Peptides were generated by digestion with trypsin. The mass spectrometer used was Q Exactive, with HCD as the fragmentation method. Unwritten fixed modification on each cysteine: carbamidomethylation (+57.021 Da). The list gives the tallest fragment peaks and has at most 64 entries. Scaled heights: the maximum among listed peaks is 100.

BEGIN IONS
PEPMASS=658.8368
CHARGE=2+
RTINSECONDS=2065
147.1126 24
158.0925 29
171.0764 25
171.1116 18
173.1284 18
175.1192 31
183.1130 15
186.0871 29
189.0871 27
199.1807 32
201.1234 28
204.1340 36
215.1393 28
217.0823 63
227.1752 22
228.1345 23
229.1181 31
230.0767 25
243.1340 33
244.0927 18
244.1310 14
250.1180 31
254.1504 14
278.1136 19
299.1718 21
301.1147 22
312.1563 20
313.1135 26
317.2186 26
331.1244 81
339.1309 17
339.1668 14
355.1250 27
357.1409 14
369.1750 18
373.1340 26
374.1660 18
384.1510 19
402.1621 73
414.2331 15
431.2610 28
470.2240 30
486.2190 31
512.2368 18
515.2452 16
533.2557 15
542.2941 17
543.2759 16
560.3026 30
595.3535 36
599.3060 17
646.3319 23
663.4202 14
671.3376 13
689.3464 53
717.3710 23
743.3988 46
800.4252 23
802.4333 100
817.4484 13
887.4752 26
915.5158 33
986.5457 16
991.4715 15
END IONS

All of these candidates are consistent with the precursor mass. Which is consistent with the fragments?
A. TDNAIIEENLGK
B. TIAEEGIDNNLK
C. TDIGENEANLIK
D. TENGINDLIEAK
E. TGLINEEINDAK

The answer is TDNAIIEENLGK, option A. b and y ions matched to peaks: 13 for A, 2 for B, 2 for C, 5 for D and 3 for E.

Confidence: almost certain
Explained peaks:
147.1126: y(1)
204.1340: y(2)
317.2186: y(3)
431.2610: y(4)
560.3026: y(5)
689.3464: y(6)
802.4333: y(7)
915.5158: y(8)
986.5457: y(9)
217.0823: b(2)
331.1244: b(3)
402.1621: b(4)
515.2452: b(5)
414.2331: y(4)-NH3
542.2941: y(5)-H2O
543.2759: y(5)-NH3
671.3376: y(6)-H2O
599.3060: y(11)-H2O 2+
313.1135: b(3)-H2O
384.1510: b(4)-H2O
189.0871: a(2)
374.1660: a(4)
158.0925: internal NA-CO
171.1116: internal LG
186.0871: internal NA
199.1807: internal II-CO
215.1393: internal IE-CO
227.1752: internal II
228.1345: internal NL
230.0767: internal DN
243.1340: internal IE
244.0927: internal EN
299.1718: internal NAI
301.1147: internal DNA
355.1250: internal EEN-H2O
373.1340: internal EEN
486.2190: internal IEEN